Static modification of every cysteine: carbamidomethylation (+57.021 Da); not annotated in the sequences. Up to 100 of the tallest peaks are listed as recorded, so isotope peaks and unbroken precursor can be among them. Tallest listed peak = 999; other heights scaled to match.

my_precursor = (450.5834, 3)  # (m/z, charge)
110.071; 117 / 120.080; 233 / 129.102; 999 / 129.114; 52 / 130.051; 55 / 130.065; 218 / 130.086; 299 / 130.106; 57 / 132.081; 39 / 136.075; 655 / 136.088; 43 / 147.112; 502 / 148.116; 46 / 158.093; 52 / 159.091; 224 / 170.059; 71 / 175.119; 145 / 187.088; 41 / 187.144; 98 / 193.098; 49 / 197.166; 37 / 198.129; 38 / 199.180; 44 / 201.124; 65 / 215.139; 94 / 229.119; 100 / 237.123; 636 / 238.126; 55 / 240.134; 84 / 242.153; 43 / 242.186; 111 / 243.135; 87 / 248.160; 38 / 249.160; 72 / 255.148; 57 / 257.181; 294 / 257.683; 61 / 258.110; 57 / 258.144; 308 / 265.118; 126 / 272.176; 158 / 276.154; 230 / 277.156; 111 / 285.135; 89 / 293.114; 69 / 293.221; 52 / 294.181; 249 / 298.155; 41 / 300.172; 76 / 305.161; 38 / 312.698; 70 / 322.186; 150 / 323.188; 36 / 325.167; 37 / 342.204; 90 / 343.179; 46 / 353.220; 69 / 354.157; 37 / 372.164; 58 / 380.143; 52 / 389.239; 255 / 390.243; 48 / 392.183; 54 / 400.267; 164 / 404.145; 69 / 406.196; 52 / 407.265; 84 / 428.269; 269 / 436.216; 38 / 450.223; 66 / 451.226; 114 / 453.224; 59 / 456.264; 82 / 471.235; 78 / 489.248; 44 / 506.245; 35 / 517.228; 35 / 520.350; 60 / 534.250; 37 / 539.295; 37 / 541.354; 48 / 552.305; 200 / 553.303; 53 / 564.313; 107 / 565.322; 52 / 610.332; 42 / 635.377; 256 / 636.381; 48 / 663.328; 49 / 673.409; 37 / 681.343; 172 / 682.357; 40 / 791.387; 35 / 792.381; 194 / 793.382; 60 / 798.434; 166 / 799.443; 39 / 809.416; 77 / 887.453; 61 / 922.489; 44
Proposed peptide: LKWIQEYLEK
Estimated confidence: strong
Theoretical neutral mass: 1348.7391 Da | Error: -7.9 ppm | Explained intensity: 44% | Cleavages seen: 8 of 9 | From protein: Stromal cell-derived factor 1 (CXCL12, P48061) | Protein positions: 76-85 | Observed mass: 1348.728 Da
Peaks accounted for:
129.102: y1-H2O
130.086: y1-NH3
136.075: Y immonium
147.112: y1
148.116: y1 isotope
159.091: W immonium
242.186: b2
258.144: y2-H2O
276.154: y2
389.239: y3
390.243: y3 isotope
400.267: a3
406.196: int. EYL
428.269: b3
541.354: b4
552.305: y4
553.303: y4 isotope
610.332: y9-NH3++
663.328: y5-H2O
681.343: y5
791.387: y6-H2O
792.381: y6-NH3
793.382: y6-NH3 isotope
809.416: y6
922.489: y7

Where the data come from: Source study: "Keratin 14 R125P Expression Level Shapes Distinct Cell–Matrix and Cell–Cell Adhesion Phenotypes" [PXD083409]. The sample analysed here came from Homo sapiens. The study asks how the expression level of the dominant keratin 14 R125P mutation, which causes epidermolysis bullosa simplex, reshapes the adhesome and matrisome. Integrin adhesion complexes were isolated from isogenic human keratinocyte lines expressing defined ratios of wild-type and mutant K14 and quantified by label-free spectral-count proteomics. Recorded for this sample: material: integrin adhesion complexes from keratinocytes; time: 72 h culture; extract: DTBP-crosslinked integrin adhesion complex isolation, in-gel trypsin digestion. The protein sample was treated with trypsin for digestion. The mass spectrometer used for acquisition was Q Exactive HF.